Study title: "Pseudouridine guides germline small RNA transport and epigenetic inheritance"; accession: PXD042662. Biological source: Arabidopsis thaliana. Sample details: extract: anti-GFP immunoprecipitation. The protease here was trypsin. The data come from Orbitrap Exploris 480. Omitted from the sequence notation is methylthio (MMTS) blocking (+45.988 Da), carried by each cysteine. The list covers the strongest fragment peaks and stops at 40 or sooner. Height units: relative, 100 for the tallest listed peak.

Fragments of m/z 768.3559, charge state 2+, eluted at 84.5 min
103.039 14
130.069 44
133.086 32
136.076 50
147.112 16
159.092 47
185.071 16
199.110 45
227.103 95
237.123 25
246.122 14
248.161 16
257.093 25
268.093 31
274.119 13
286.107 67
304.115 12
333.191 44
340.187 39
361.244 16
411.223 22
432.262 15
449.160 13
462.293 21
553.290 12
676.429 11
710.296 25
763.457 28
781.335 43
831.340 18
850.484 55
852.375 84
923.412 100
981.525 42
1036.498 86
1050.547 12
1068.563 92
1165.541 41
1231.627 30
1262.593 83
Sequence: WSPELAAACEVWK - 99%
Mods: only the fixed ones
Formula: C70H102N16O19S2
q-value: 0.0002
From protein: Ribulose bisphosphate carboxylase large chain (rbcL, O03042)
Position in protein: 451-463
Organism: Arabidopsis thaliana
Observed mass: 1534.697 Da
Order not shown by the fragments: W1-S2, C9-E10
Interpreted peaks:
y1	147.112
imm. W	159.092
int PE-28	199.110
int PE	227.103
a2	246.122
b2	274.119
y2	333.191
int PEL	340.187
int PELA	411.223
y3	432.262
y5	710.296
y6	781.335
y7	852.375
y8	923.412
y9	1036.498
y10	1165.541
y11	1262.593
Likely also present: DSTYSMSSTLTLTK [z=2] - y2 248.161, b3 304.115, y3 361.244, y4 462.293, y7 763.457, y8 850.484, y9 981.525, y10 1068.563, y11 1231.627